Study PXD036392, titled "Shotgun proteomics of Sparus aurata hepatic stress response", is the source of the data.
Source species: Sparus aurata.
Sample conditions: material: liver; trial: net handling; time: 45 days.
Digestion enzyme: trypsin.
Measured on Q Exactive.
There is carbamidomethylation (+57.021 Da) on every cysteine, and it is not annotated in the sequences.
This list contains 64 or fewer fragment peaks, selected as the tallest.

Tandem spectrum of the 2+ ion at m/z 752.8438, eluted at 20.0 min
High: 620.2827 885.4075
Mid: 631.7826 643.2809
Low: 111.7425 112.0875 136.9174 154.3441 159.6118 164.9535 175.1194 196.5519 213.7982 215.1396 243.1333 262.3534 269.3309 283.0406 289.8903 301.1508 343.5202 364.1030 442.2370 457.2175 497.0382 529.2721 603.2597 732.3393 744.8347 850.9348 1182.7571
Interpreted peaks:
175.1194	y1 +R
620.2827	y5
631.7826	y11++
243.1333	b2 +LE
885.4075	b8
603.2597	y5-NH3
215.1396	a2
457.2175	int(ADRN)
112.0875	imm(R-NH3)
Putative peptide: LEADRNADPCTSR, 90%
Monoisotopic mass: 1503.6736 Da | Precursor error: -0.4 ppm | Share of listed intensity explained: 80% | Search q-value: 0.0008 | From protein: Metalloendopeptidase (LOC115580127, A0A671UHR6) | Protein positions: 65-77 | Species: Sparus aurata | Measured neutral mass: 1503.673 Da | Order not shown by the fragments: L1-E2, A3-D8, P9-S12